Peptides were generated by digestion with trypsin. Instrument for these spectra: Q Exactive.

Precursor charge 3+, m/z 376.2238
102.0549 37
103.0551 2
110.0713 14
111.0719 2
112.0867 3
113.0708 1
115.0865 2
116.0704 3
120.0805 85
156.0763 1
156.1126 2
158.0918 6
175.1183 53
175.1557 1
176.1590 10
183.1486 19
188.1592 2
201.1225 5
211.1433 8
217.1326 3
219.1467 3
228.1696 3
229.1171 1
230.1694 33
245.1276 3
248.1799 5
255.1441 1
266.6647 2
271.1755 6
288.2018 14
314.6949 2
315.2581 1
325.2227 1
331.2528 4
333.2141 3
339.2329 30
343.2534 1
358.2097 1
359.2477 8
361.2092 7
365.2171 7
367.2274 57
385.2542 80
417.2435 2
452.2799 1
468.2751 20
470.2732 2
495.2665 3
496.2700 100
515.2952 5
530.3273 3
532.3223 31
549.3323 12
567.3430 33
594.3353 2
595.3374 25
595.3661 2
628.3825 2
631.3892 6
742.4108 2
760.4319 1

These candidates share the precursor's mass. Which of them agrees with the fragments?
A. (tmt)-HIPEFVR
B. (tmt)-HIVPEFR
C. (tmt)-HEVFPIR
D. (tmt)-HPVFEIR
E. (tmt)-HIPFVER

C, peptide (tmt)-HEVFPIR. Matched b and y fragment ions: 3 for A, 3 for B, 11 for C, 5 for D and 3 for E.

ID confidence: 0.99
Identified fragments:
y1+: 175.1183
y2+: 288.2018
y3+: 385.2542
y4+: 532.3223
y4++: 266.6647
y5+: 631.3892
y6+: 760.4319
b1+: 367.2274
b2+: 496.2700
b3+: 595.3374
b4+: 742.4108
y1-NH3+: 158.0918
y2-NH3+: 271.1755
y4-NH3+: 515.2952
a1+: 339.2329
a2+: 468.2751
a3+: 567.3430
PI-CO internal: 183.1486
EV-CO internal: 201.1225
PI internal: 211.1433
FP-CO internal: 217.1326
EV internal: 229.1171
FP internal: 245.1276
FPI internal: 358.2097
immonium E: 102.0549
immonium H: 110.0713
immonium R-NH3: 112.0867
immonium F: 120.0805
intact tag: 230.1694